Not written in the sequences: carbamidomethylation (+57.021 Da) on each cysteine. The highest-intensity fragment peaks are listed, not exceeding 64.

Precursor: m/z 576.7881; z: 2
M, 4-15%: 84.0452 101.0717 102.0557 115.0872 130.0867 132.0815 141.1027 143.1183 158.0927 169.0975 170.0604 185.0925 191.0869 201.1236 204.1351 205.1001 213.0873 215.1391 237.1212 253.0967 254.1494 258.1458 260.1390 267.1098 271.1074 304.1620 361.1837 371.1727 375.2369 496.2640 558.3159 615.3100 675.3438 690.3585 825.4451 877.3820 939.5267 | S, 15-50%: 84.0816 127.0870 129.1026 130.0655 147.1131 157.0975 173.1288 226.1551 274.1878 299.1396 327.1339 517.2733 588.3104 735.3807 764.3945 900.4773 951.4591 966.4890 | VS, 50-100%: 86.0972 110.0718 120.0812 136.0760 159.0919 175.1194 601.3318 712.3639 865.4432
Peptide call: WTTYPESIR (confident, 99%)
Elemental formula: C53H77N13O16
Calculated mass: 1151.5611 Da
Matched intensity: 39%
Taxon: Streptomyces rimosus
Measured neutral mass: 1151.562 Da
Marked peaks: {"175.1194": "y1", "375.2369": "y3", "601.3318": "y5", "764.3945": "y6", "865.4432": "y7", "966.4890": "y8", "158.0927": "y1-NH3", "371.1727": "b3-H2O", "260.1390": "a2", "361.1837": "a3", "84.0452": "imm. E-H2O", "86.0972": "imm. L/I", "102.0557": "imm. E", "136.0760": "imm. Y", "159.0919": "imm. W"}

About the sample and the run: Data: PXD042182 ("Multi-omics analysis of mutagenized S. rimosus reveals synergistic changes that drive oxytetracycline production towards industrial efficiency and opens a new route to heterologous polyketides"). Biological source: Streptomyces rimosus subsp. rimosus. Sample details: material: cells. Peptides were produced with trypsin as the protease. Acquisition instrument: Q Exactive HF. Fragment peaks have been charge-reduced to 1+ wherever their charge could be determined.